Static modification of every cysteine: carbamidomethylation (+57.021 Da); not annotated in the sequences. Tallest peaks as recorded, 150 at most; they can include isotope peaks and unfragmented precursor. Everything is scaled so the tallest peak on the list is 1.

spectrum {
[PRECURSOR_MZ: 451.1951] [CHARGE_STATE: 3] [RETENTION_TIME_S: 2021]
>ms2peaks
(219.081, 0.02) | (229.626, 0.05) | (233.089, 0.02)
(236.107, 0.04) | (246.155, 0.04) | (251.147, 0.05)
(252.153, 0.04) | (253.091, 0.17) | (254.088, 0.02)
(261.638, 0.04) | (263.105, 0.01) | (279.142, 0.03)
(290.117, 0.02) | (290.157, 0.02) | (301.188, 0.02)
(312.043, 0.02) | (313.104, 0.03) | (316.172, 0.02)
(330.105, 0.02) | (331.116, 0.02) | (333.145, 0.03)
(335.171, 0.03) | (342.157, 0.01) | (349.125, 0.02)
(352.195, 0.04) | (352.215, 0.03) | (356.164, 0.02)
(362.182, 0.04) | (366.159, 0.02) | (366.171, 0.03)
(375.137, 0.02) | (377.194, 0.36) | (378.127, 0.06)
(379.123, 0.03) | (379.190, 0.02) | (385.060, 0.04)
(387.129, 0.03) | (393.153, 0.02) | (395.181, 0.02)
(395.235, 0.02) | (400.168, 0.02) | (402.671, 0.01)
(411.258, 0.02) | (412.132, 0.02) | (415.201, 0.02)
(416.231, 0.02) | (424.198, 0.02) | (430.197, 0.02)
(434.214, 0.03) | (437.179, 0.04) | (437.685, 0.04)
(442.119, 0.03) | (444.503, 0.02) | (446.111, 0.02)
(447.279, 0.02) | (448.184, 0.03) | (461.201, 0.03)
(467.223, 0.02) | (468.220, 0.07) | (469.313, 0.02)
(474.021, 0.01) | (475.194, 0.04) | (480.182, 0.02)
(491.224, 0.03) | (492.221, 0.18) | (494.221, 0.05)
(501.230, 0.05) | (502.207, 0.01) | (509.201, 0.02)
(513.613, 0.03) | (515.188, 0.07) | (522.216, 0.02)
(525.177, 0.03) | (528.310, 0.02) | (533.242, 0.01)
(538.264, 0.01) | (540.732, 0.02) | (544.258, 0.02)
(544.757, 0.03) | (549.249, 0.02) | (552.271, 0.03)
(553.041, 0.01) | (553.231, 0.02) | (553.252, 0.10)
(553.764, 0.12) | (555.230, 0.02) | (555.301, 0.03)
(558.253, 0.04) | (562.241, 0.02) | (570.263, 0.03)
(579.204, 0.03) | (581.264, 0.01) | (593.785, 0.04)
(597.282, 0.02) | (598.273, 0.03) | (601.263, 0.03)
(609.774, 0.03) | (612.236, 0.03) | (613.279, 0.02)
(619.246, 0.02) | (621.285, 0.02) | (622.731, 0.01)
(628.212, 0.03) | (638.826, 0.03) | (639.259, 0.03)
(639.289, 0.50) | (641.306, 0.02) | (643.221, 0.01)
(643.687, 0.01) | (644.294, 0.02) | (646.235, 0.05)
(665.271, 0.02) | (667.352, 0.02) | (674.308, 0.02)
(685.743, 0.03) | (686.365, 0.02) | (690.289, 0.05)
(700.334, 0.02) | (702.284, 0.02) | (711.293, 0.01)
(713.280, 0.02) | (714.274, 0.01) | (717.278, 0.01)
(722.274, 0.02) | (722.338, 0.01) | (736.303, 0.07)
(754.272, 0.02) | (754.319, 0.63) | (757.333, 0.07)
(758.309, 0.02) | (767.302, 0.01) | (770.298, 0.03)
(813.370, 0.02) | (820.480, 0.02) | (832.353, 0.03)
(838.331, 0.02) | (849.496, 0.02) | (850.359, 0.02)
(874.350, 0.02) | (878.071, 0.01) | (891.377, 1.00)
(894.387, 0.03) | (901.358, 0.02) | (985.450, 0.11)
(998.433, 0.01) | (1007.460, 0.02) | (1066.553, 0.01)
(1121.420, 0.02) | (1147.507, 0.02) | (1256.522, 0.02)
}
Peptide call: DMTIHDFDMAR
ID confidence: 0.99
Theoretical neutral mass: 1350.5697 Da
Precursor mass error: -4.6 ppm
Matched intensity: 55%
Bonds covered: 7 of 10
Residues whose order the peaks leave open: D1-M2, T3-I4, A10-R11
Identified fragments: a2 (219.081) | y2 (246.155) | int(IH) (251.147) | int(HD) (253.091) | b3-H2O (330.105) | int(TIH) (352.195) | y3 (377.194) | int(DFD) (378.127) | y7-H2O++ (437.179) | y7-NH3++ (437.685) | b4 (461.201) | int(TIHD) (467.223) | y4-NH3 (475.194) | y4 (492.221) | y8-NH3++ (494.221) | int(HDFD) (515.188) | y9-H2O++ (544.258) | y9-H2O++ iso1 (544.757) | y9++ (553.252) | a5 (570.263) | b5 (598.273) | y10-H2O++ (609.774) | y5-H2O (621.285) | y5 (639.289) | b6 (713.280) | y6-H2O (736.303) | y6 (754.319) | y7-NH3 (874.350) | y7 (891.377)

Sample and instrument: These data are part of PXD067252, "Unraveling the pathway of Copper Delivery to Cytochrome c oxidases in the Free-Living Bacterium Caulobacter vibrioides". Sampled organism(s): Caulobacter vibrioides NA1000. Sample details: strain: NA1000; material: whole cells. Enzymatic digestion was performed using trypsin. Instrument of acquisition: timsTOF Pro.